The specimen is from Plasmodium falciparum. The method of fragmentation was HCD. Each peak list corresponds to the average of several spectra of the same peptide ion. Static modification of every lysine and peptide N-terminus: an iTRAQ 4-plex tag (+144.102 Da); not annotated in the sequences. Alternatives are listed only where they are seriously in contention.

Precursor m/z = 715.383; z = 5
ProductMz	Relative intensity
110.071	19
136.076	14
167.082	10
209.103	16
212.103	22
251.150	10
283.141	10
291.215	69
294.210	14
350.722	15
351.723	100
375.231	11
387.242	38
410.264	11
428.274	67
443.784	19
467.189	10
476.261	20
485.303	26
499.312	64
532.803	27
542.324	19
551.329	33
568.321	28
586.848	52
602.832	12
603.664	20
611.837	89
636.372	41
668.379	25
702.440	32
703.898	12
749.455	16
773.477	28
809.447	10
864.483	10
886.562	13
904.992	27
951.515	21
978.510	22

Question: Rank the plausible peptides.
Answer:
1. KVADALTNAVAHVDDM(+15.99)PNALSALSDLHAHK, 99%

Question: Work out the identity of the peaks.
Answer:
y1: 291.215
y2: 428.274
y3: 499.312
y4: 636.372
y5: 749.455
y5²⁺: 375.231
y6: 864.483
y7: 951.515
y7²⁺: 476.261
y8²⁺: 532.803
y9²⁺: 568.321
y10²⁺: 611.837
y11²⁺: 668.379
y12²⁺: 703.898
y14²⁺: 809.447
b3²⁺: 294.210
b4: 702.440
b4²⁺: 351.723
b5: 773.477
b5²⁺: 387.242
b6: 886.562
b6²⁺: 443.784
b8²⁺: 551.329
b9²⁺: 586.848
b15²⁺: 904.992
b15³⁺: 603.664
b16²⁺: 978.510
y2-H2O: 410.264
y10-H2O²⁺: 602.832
b7-H2O²⁺: 485.303
b8-H2O²⁺: 542.324
internal AH: 209.103
internal PN: 212.103
internal LH: 251.150
internal PNA: 283.141
internal HVDD: 467.189
imm. H: 110.071

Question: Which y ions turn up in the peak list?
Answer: y1, y2, y3, y4, y5, y6, y7, y8, y9, y10, y11, y12 and y14.

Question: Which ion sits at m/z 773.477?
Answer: For m/z 773.477, the assignment is b5: the first 5 residues (KVADA), charge 1+.

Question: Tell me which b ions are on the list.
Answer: b3, b4, b5, b6, b8, b9, b15 and b16.